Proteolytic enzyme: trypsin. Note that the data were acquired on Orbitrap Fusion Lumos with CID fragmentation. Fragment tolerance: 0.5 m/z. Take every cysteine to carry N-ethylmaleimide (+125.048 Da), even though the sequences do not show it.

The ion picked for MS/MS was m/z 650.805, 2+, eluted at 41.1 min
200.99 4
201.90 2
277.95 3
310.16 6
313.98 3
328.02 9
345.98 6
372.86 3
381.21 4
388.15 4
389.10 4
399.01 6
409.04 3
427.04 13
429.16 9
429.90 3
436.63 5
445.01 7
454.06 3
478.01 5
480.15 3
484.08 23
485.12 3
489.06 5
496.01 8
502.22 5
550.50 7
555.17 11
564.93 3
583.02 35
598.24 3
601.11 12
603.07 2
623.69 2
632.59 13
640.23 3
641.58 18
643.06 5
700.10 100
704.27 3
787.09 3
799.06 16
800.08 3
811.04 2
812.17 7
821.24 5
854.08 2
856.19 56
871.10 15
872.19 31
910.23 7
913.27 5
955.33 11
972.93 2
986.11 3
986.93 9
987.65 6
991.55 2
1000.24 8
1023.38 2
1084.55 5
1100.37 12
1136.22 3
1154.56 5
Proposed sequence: ESEVGVGFDAYK
How sure: 99%
Chemical formula: C58H85N13O21
Bonds covered: 6 of 11
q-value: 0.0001
Measured neutral mass: 1299.595 Da
Residues whose order the peaks leave open: E1-E3, D9-K12
Annotated peaks: 328.02 b3-H2O, 345.98 b3, 427.04 b4-H2O, 429.16 y8++, 445.01 b4, 484.08 b5-H2O, 485.12 b5-H2O isotope, 496.01 y4, 583.02 b6-H2O, 601.11 b6, 641.58 precursor-H2O++, 643.06 y5, 700.10 y6, 787.09 b8-H2O, 799.06 y7, 800.08 y7 isotope, 856.19 y8, 955.33 y9, 1136.22 b11-H2O